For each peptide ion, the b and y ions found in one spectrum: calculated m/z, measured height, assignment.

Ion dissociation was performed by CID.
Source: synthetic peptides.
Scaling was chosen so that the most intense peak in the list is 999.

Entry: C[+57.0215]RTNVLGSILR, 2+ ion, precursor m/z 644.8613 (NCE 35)
273.174 43 y5++
288.203 155 y2+
316.153 90 b5++
317.139 224 b2+
379.250 89 y7++
401.205 161 b7++
401.287 161 y3+
418.187 114 b3+
436.272 17 y8++
444.721 102 b8++
488.319 215 y4+
501.263 155 b9++
532.230 266 b4+
545.341 810 y5+
564.846 180 y10++
631.298 430 b5+
658.425 821 y6+
744.382 408 b6+
757.493 454 y7+
801.404 211 b7+
871.536 532 y8+
888.436 356 b8+
972.584 999 y9+
1001.520 534 b9+
1114.604 949 b10+

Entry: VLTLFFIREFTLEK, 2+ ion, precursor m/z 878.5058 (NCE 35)
276.155 119 y2+
314.207 159 b3+
389.239 212 y3+
427.292 57 b4+
490.287 294 y4+
495.810 16 b8++
518.295 19 y8++
560.332 40 b9++
574.360 90 b5+
591.830 65 y9++
633.866 17 b10++
637.356 333 y5+
665.364 231 y10++
721.428 230 b6+
721.906 230 y11++
766.398 226 y6+
772.430 999 y12++
805.453 45 b13++
828.972 240 y13++
834.512 121 b7+
922.499 530 y7+
990.614 290 b8+
1035.583 416 y8+
1119.656 460 b9+
1182.652 740 y9+
1266.724 554 b10+
1329.720 576 y10+
1367.772 450 b11+
1442.804 135 y11+
1480.856 707 b12+
1543.852 153 y12+
1609.899 677 b13+

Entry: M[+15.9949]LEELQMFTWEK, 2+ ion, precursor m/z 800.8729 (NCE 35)
261.127 125 b2+
276.155 43 y2+
390.169 129 b3+
421.199 6 y6++
462.235 179 y3+
485.229 20 y7++
519.212 111 b4+
563.282 375 y4+
606.292 1 y9++
632.296 167 b5+
710.351 291 y5+
727.355 14 y11++
760.355 181 b6+
841.391 334 y6+
891.395 159 b7+
969.450 434 y7+
1038.464 205 b8+
1082.534 290 y8+
1139.511 146 b9+
1211.577 303 y9+
1325.590 49 b10+
1340.619 999 y10+
1453.703 162 y11+
1454.633 178 b11+

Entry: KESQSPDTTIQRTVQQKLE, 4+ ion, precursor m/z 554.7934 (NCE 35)
173.092 13 b3++
195.123 12 y3++
237.121 19 b4++
258.145 73 b2+
259.153 39 y4++
261.145 64 y2+
280.637 64 b5++
323.182 57 y5++
329.164 31 b6++
345.177 68 b3+
372.716 31 y6++
377.216 106 y9+++
386.677 108 b7++
389.239 44 y3+
423.240 38 y7++
437.201 277 b8++
448.593 164 y11+++
473.235 221 b4+
487.725 254 b9++
491.583 145 b13+++
501.291 329 y8++
517.298 365 y4+
520.618 88 y13+++
524.606 130 b14+++
544.267 262 b10++
560.267 397 b5+
567.292 77 b15+++
581.979 184 y15+++
608.296 135 b11++
621.862 999 y10++
624.666 85 y16+++
645.357 509 y5+
652.676 161 b17+++
657.320 220 b6+
672.386 334 y11++
686.347 106 b12++
690.371 147 b18+++
696.690 112 y18+++
722.910 282 y12++
736.871 89 b13++
744.425 53 y6+
772.347 215 b7+
780.423 182 y13++
786.405 122 b14++
828.949 277 y14++
845.473 24 y7+
850.434 23 b15++
872.465 13 y15++
873.395 100 b8+
914.463 11 b16++
936.495 12 y16++
974.443 117 b9+
978.511 13 b17++
1001.574 6 y8+
1044.532 1 y18++
1087.527 17 b10+
1129.632 1 y9+
1215.585 2 b11+
1343.764 1 y11+
1371.686 1 b12+
1571.802 1 b14+

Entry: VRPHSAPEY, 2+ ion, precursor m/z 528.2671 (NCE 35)
182.081 22 y1+
245.648 1 b4++
256.177 131 b2+
289.164 4 b5++
311.124 15 y2+
324.682 37 b6++
353.230 5 b3+
373.209 46 b7++
408.177 779 y3+
437.730 650 b8++
479.214 125 y4+
490.288 204 b4+
566.246 40 y5+
577.320 99 b5+
648.358 999 b6+
703.305 16 y6+
745.410 15 b7+
800.357 276 y7+
874.453 45 b8+
956.458 6 y8+

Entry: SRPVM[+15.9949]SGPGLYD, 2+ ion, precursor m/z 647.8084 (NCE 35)
244.140 78 b2+
297.108 188 y2+
341.193 2 b3+
366.179 1 b7++
410.192 10 y3+
414.705 3 b8++
440.262 61 b4+
443.216 20 b9++
499.758 295 b10++
564.266 105 y5+
581.290 999 b11++
587.297 95 b5+
604.292 5 y11++
621.288 44 y6+
674.329 52 b6+
708.320 59 y7+
731.350 119 b7+
828.403 6 b8+
855.355 51 y8+
885.425 50 b9+
954.424 1 y9+
998.509 452 b10+
1051.476 235 y10+
1161.572 3 b11+
1207.578 1 y11+

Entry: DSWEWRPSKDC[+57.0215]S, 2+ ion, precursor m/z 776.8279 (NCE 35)
266.081 56 y2+
347.147 3 y6++
381.107 32 y3+
389.146 44 b3+
425.198 11 y7++
479.214 9 b7++
509.202 69 y4+
518.188 220 b4+
518.237 220 y8++
582.759 71 y9++
586.778 37 b9++
596.234 36 y5+
644.291 181 b10++
675.798 327 y10++
693.287 529 y6+
704.267 79 b5+
719.314 999 y11++
724.307 164 b11++
849.388 330 y7+
860.369 590 b6+
957.421 22 b7+
1035.468 491 y8+
1044.453 65 b8+
1164.510 174 y9+
1172.548 210 b9+
1287.575 164 b10+
1350.590 13 y10+
1437.622 1 y11+